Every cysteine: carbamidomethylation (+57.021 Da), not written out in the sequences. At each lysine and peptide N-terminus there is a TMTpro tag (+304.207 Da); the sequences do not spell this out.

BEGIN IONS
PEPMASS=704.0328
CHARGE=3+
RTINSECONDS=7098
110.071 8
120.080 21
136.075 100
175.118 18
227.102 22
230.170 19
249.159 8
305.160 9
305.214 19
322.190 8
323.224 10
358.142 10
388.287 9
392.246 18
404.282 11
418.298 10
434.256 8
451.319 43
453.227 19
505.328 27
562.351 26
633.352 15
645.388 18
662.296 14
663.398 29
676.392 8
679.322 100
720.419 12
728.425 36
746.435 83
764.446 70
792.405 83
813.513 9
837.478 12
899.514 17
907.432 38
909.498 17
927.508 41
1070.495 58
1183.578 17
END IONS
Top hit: SLGTTYIYDIPEMFR (high)
Modifications: only the fixed ones
Elemental formula: C91[13C]7H149N19[15N]2O28S
Monoisotopic mass: 2109.0777 Da
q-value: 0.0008
Protein match: Acetyl-CoA carboxylase 1 (Acaca, Q5SWU9)
Protein positions: 1591-1605
Taxon: Mus musculus
Neutral mass: 2109.077 Da
Interpreted peaks:
imm(F)	120.08
imm(Y)	136.08
y1	175.12
PE internal	227.10
y2-NH3	305.16
tag ion	305.21
y2	322.19
PEM internal	358.14
b1	392.25
y3	453.23
b2	505.33
b3	562.35
b4-H2O	645.39
y5-NH3	662.30
b4	663.40
y5	679.32
b5-H2O	746.44
b5	764.45
y6	792.41
a6	899.51
y7	907.43
b6-H2O	909.50
b6	927.51
y8	1070.50
y9	1183.58

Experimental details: The material is from Mus musculus. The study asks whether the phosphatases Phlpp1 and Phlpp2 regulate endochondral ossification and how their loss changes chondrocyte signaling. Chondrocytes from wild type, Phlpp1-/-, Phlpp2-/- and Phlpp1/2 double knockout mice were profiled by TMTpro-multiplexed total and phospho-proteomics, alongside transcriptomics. Experimental condition: material: chondrocytes; extract: total protein (unenriched); fraction: 10. The enzyme used for digestion was trypsin. Measurements were performed with Orbitrap Fusion Lumos as the instrument.